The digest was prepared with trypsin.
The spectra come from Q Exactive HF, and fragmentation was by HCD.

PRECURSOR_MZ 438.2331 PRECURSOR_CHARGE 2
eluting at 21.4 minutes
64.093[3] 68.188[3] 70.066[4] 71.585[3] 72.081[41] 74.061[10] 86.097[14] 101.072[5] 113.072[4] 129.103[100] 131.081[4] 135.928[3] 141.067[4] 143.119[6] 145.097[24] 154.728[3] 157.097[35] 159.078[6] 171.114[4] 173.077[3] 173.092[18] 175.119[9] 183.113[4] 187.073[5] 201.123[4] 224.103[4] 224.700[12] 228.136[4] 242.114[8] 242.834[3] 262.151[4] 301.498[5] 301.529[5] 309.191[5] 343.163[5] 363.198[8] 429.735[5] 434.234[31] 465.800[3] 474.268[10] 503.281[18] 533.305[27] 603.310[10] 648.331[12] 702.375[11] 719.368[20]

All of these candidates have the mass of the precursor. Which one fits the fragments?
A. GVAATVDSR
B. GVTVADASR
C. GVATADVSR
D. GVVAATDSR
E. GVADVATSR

Select E (GVADVATSR). Totals of matched b and y ions: 6 for A, 4 for B, 6 for C, 4 for D and 10 for E.

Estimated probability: 99%
Peaks accounted for:
- V immonium, 72.081
- T immonium, 74.061
- a2+, 129.103
- int(VA-CO), 143.119
- int(AT-CO), 145.097
- b2+, 157.097
- int(AD-CO), 159.078
- int(VA), 171.114
- int(AT), 173.092
- y1+, 175.119
- int(AD), 187.073
- b3+, 228.136
- y2+, 262.151
- b4+, 343.163
- y3+, 363.198
- y4+, 434.234
- y5+, 533.305
- y6+, 648.331
- y7+, 719.368